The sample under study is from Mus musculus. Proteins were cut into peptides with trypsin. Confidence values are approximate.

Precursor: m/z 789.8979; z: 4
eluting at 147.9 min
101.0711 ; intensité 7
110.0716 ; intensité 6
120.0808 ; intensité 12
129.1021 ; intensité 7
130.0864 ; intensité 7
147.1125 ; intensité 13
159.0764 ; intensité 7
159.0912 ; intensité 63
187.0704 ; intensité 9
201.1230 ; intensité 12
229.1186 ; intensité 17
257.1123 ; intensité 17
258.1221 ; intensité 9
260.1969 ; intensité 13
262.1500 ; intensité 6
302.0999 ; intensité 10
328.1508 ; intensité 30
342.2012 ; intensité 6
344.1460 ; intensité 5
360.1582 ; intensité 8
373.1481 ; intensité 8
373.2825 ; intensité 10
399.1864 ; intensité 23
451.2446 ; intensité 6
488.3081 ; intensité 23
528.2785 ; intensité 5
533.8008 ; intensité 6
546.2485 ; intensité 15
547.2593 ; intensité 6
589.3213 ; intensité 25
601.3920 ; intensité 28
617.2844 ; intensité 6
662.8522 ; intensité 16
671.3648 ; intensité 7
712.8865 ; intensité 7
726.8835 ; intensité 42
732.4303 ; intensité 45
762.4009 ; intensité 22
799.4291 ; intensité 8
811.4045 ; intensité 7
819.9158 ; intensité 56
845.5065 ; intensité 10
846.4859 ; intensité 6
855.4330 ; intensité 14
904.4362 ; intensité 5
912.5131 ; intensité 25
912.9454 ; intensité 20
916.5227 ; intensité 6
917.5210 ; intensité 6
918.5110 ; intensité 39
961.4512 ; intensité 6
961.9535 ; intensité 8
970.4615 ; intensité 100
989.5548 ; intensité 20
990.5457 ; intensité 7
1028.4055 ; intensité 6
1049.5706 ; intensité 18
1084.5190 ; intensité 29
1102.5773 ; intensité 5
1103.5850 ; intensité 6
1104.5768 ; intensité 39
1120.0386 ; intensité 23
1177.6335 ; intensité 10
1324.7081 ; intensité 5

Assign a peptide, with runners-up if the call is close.
RLEEASLLHQFQADADDIDAWMLDILK
Assignment confidence: 0.99

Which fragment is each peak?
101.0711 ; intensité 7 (Q immonium)
110.0716 ; intensité 6 (H immonium)
120.0808 ; intensité 12 (F immonium)
129.1021 ; intensité 7 (y1-H2O)
130.0864 ; intensité 7 (y1-NH3)
147.1125 ; intensité 13 (y1)
159.0764 ; intensité 7 (AS internal)
159.0912 ; intensité 63 (W immonium)
187.0704 ; intensité 9 (AD internal)
201.1230 ; intensité 12 (SL internal)
229.1186 ; intensité 17 (DI internal)
257.1123 ; intensité 17 (n/a)
258.1221 ; intensité 9 (AW internal)
260.1969 ; intensité 13 (y2)
262.1500 ; intensité 6 (n/a)
302.0999 ; intensité 10 (DAD internal)
328.1508 ; intensité 30 (n/a)
342.2012 ; intensité 6 (LDI internal)
344.1460 ; intensité 5 (DDI internal)
360.1582 ; intensité 8 (MLD internal)
373.1481 ; intensité 8 (DAW internal)
373.2825 ; intensité 10 (y3)
399.1864 ; intensité 23 (n/a)
451.2446 ; intensité 6 (y7-NH3²⁺)
488.3081 ; intensité 23 (y4)
528.2785 ; intensité 5 (b4)
533.8008 ; intensité 6 (n/a)
546.2485 ; intensité 15 (n/a)
547.2593 ; intensité 6 (n/a)
589.3213 ; intensité 25 (b10²⁺)
601.3920 ; intensité 28 (y5)
617.2844 ; intensité 6 (n/a)
662.8522 ; intensité 16 (b11²⁺)
671.3648 ; intensité 7 (n/a)
712.8865 ; intensité 7 (n/a)
726.8835 ; intensité 42 (b12²⁺)
732.4303 ; intensité 45 (y6)
762.4009 ; intensité 22 (b13²⁺)
799.4291 ; intensité 8 (b7)
811.4045 ; intensité 7 (b14-NH3²⁺)
819.9158 ; intensité 56 (b14²⁺)
845.5065 ; intensité 10 (n/a)
846.4859 ; intensité 6 (n/a)
855.4330 ; intensité 14 (b15²⁺)
904.4362 ; intensité 5 (b16-NH3²⁺)
912.5131 ; intensité 25 (b8)
912.9454 ; intensité 20 (b16²⁺)
916.5227 ; intensité 6 (n/a)
917.5210 ; intensité 6 (n/a)
918.5110 ; intensité 39 (y7)
961.4512 ; intensité 6 (b17-H2O²⁺)
961.9535 ; intensité 8 (b17-NH3²⁺)
970.4615 ; intensité 100 (b17²⁺)
989.5548 ; intensité 20 (y8)
990.5457 ; intensité 7 (n/a)
1028.4055 ; intensité 6 (n/a)
1049.5706 ; intensité 18 (b9)
1084.5190 ; intensité 29 (b19²⁺)
1102.5773 ; intensité 5 (n/a)
1103.5850 ; intensité 6 (n/a)
1104.5768 ; intensité 39 (y9)
1120.0386 ; intensité 23 (b20²⁺)
1177.6335 ; intensité 10 (b10)
1324.7081 ; intensité 5 (b11)